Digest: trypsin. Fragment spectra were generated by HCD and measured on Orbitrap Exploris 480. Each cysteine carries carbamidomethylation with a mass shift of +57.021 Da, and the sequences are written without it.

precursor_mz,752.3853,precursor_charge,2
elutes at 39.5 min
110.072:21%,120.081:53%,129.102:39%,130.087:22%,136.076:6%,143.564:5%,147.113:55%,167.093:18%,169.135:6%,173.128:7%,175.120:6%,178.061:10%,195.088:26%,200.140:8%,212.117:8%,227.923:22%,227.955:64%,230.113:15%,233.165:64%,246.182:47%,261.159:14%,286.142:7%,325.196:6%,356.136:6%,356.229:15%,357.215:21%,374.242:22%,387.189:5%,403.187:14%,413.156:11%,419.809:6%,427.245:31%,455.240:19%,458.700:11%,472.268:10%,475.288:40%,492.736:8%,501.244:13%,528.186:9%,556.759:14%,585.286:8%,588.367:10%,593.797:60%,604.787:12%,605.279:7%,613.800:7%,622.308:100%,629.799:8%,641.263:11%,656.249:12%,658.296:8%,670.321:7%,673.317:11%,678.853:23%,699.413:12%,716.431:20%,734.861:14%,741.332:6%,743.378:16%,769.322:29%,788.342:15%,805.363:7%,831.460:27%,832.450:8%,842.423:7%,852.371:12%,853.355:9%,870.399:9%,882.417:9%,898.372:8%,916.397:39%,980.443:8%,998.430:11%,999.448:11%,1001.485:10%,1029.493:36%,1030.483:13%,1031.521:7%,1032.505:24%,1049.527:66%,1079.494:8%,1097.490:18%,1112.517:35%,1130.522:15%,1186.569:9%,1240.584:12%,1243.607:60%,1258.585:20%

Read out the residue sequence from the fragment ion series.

The neutral mass is 1502.756 Da for the 2+ precursor at m/z 752.3853.

In the y series, reading runs from the C-terminus and begins at water plus a proton (19.018):
y1 147.113: +128.095 = K
y2 246.182: +99.069 = V
y3 374.242: +128.060 = Q
y4 475.288: +101.046 = T
y5 588.367: +113.079 = L/I
y6 716.431: +128.064 = Q
y7 831.460: +115.029 = D
y(n) 1049.527: +218.067 = possibly A + M(+15.99), or M + S
y(n) 1186.569: +137.042 = H
y(n) 1243.607: +57.038 = G
Gap from the last y ion to MH+: 260.16 = possibly F + L/I

b series, N-terminal end first, starting from the mass of a proton (1.007):
b2 261.159: +260.152 = possibly F + L/I
b4 455.240: +194.081 = possibly G + H
b(n) 673.317: +218.077 = possibly A + M(+15.99), or M + S
b(n) 788.342: +115.025 = D
b(n) 916.397: +128.055 = Q
b(n) 1029.493: +113.096 = L/I
b(n) 1130.522: +101.029 = T
b(n) 1258.585: +128.063 = Q
Mass difference, last b ion to MH+ minus H2O: 227.17 = possibly K + V

What the steps support is (260.152 Da)GH(218.077 Da)DQLTQVK; they leave the rest open. L stands for leucine or isoleucine, which have the same mass.

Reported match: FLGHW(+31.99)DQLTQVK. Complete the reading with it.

260.152 = FL (calculated 260.152)
218.077 = W(+31.99) (calculated 218.069)
The peptide's calculated mass is 1502.752 Da.

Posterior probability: 0.90
Ion assignments:
110.072 H immonium
120.081 F immonium
129.102 y1-H2O
130.087 y1-NH3
147.113 y1
167.093 internal GH-CO
195.088 internal GH
230.113 internal TQ
233.165 a2
246.182 y2
261.159 b2
356.136 internal HW(+31.99)
356.229 y3-H2O
357.215 y3-NH3
374.242 y3
413.156 internal GHW(+31.99)
427.245 a4
455.240 b4
458.700 b7^2+
475.288 y4
528.186 internal GHW(+31.99)D
556.759 b9-H2O^2+
585.286 y9-NH3^2+
588.367 y5
593.797 y9^2+
613.800 y10-NH3^2+
622.308 y10^2+
629.799 b10^2+
670.321 b11-H2O^2+
673.317 b5
678.853 y11^2+
699.413 y6-NH3
716.431 y6
743.378 precursor-H2O^2+
788.342 b6
831.460 y7
898.372 b7-H2O
916.397 b7
1001.485 a8
1029.493 b8
1031.521 y8-H2O
1032.505 y8-NH3
1049.527 y8
1112.517 b9-H2O
1130.522 b9
1186.569 y9
1240.584 b10-H2O
1243.607 y10
1258.585 b10